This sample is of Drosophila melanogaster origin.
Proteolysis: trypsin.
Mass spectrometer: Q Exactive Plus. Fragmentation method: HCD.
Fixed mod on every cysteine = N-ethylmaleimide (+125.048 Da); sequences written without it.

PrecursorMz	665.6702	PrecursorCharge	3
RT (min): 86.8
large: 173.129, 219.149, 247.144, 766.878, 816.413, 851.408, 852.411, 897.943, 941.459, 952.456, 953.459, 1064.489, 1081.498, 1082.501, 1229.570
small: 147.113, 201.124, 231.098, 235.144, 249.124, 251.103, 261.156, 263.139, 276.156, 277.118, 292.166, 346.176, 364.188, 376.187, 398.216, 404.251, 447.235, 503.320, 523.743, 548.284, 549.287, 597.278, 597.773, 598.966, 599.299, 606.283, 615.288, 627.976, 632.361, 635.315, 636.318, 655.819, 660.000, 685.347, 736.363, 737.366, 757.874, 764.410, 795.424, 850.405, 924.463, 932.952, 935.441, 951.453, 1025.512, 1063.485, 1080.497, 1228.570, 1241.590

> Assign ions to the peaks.
y_1: 147.113
y_2: 276.156
y_3: 404.251
y_4: 503.320
y_5: 632.361
y_6: 795.424
y_6(2+): 398.216
y_7: 924.463
y_8: 1025.512
y_10: 1241.590
y_11(2+): 685.347
y_12(2+): 766.878
y_13(2+): 816.413
y_14(2+): 897.943
y_14(3+): 598.966
y_15(2+): 941.459
y_15(3+): 627.976
b_2: 201.124
b_3: 364.188
y_12-H2O(2+): 757.874
y_15-NH3(2+): 932.952
b_3-H2O: 346.176
b_8-NH3: 953.459
a_2: 173.129
precursor-NH3(3+): 660.000
y_14(3+) isotope: 599.299

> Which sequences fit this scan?
LSYVYKSETEYEVKEK (very strong, 99%)